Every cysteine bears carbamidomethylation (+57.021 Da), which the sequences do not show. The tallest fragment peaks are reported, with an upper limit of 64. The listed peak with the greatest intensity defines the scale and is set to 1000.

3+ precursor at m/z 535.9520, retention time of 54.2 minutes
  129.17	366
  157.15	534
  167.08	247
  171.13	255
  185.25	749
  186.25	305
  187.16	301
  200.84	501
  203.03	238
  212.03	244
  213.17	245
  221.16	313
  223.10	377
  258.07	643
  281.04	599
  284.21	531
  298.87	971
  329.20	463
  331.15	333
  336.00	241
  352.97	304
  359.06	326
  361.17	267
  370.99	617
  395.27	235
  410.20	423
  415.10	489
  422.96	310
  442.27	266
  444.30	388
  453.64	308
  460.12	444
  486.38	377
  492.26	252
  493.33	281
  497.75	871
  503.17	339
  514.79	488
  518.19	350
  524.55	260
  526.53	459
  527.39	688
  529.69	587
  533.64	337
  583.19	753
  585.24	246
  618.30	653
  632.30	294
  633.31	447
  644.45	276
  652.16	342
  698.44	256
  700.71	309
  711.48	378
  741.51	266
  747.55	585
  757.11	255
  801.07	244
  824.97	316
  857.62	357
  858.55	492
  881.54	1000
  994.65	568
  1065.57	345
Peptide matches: {"LAGEAVAIGDVCFKR": "90%"}
Mods: only the fixed ones
Chemical formula: C70H116N20O21S
Precursor error: -0.2 ppm
Explained intensity: 26%
Bond coverage: 6 of 14
Residues the ladder does not order: L1-A2, G3-E4, G9-R15
Explained peaks: a2 or y1-H2O 157.15, b2-H2O 167.08, b2 185.25, b5 442.27, y8²⁺ 497.75, y9-H2O²⁺ 524.55, y9²⁺ 533.64, y10²⁺ 583.19, y11²⁺ 618.30, y13²⁺ 711.48, y7 881.54, y8 994.65, y9 1065.57

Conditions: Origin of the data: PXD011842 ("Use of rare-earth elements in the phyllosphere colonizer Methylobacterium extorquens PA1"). Biological source: Methylorubrum extorquens PA1. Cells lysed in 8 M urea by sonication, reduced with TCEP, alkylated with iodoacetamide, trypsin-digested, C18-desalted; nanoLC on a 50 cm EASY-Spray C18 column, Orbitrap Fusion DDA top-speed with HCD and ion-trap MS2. Experimental condition: strain: PA1; material: bacterial cells; setting: in planta (Arabidopsis thaliana phyllosphere). The digesting enzyme was trypsin. Spectra were acquired by HCD fragmentation; the instrument was Orbitrap Fusion. Fragment m/z values are accurate only to about 0.5.